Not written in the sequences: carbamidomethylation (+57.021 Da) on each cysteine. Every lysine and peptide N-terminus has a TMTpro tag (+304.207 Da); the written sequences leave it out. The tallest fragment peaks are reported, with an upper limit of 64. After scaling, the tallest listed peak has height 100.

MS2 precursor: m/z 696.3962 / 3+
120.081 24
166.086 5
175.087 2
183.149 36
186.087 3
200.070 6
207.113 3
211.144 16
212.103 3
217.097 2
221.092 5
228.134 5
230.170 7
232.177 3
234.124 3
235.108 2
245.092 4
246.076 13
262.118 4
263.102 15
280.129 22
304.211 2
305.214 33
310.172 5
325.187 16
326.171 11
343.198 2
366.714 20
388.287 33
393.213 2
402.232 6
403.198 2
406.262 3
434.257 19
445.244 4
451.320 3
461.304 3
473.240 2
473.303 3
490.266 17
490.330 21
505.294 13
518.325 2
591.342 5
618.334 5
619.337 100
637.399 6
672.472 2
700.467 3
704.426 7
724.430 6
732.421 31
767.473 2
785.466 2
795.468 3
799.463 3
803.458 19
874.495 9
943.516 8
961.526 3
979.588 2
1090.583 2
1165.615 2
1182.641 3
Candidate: EANLAASFGKPINF (99%)
Calculated monoisotopic mass: 2086.1708 Da
Intensity explained: 75%
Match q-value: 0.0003
Protein match: Dihydrolipoyl dehydrogenase, mitochondrial (Dld, Q6P6R2)
Position in protein: 496-509
Measured neutral mass: 2086.167 Da
Order not shown by the fragments: none
Labelled peaks: b3 619.337 | int(PI-CO) 183.149 | whole tag 305.214 | b4 732.421 | immonium F 120.081 | y2 280.129 | int(GK) 490.330 | b1 434.257 | b5 803.458 | y4 490.266 | int(PI) 211.144 | int(PIN) 325.187 | y2-NH3 263.102 | b2 505.294 | b6 874.495 | b7-H2O 943.516 | a4 704.426 | int(FGK) 637.399 | int(SFGK) 724.430 | y1 166.086 | a3 591.342 | int(NL) 228.134 | y2-H2O 262.118 | a1 406.262 | b10++ 799.463 | int(SF-CO) 207.113 | int(AN) 186.087 | b7 961.526 | int(GKPI) 700.467 | y6 979.588 | y4-NH3 473.240 | int(SF) 235.108 | b8-H2O 1090.583 | int(LAAS) 343.198 | b9 1165.615 | y3 393.213 | int(SF-H2O) 217.097

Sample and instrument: The specimen is from Rattus norvegicus. The sample: material: whole brain. Cleavage enzyme: trypsin. MS instrument: Orbitrap Fusion | fragmentation: HCD.